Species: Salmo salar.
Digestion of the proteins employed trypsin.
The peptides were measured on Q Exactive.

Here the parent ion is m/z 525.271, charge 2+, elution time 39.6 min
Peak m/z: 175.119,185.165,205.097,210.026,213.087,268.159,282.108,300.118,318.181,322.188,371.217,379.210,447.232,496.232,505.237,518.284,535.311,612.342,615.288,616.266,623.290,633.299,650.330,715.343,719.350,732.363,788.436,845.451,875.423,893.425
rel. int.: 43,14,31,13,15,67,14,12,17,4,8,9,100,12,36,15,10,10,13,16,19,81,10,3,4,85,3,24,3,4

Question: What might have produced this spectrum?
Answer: GFIVQSNER (confidence 0.99)

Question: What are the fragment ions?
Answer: y1 (175.119) | y4 (505.237) | y5 (633.299) | y6 (732.363) | y7 (845.451) | b2 (205.097) | b3 (318.181) | b8 (875.423) | y5-H2O (615.288) | y5-NH3 (616.266) | y6-NH3 (715.343)

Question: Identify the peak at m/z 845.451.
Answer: The ion y7 accounts for m/z 845.451: the last 7 residues (IVQSNER), charge 1+.

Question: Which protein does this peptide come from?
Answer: Complement factor H (LOC106595673, A0ABM3CBC1), residues 465 to 473; the same sequence is also encoded elsewhere (other genes: 2).